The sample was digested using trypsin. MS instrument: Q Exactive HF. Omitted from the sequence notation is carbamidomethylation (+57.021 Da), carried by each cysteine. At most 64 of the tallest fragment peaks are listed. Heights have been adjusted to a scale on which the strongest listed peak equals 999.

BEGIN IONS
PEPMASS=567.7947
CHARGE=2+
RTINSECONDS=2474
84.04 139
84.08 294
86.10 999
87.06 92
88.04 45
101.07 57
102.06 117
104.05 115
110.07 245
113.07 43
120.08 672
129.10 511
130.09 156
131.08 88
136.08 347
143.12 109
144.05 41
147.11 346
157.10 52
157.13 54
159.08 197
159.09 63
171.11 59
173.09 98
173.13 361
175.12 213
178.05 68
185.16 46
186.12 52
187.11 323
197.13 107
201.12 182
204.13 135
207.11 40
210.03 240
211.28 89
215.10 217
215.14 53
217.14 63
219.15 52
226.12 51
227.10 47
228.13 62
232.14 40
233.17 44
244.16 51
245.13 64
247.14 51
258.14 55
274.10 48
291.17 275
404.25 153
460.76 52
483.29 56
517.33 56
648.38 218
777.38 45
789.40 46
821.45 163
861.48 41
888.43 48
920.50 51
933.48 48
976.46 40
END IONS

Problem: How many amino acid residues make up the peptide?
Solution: Residue count: 11.

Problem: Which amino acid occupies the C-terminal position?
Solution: Lysine, symbol K.

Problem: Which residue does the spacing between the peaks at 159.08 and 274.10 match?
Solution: The step is 115.02; aspartate (D) has residue mass 115.03 and matches it.

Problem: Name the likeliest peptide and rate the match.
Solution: TGDNVMIISGK
Probability correct: 0.99
Next best: none found

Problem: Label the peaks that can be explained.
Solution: {"84.08": "imm K-NH3", "86.10": "imm L/I", "87.06": "imm N", "88.04": "imm D", "104.05": "imm M", "129.10": "y1-H2O", "130.09": "y1-NH3", "131.08": "a2", "147.11": "y1", "159.08": "b2", "186.12": "y2-H2O", "187.11": "y2-NH3", "204.13": "y2", "258.14": "int(ISG)", "274.10": "b3", "291.17": "y3", "404.25": "y4", "517.33": "y5", "648.38": "y6", "861.48": "y8"}

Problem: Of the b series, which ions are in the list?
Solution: b2 and b3.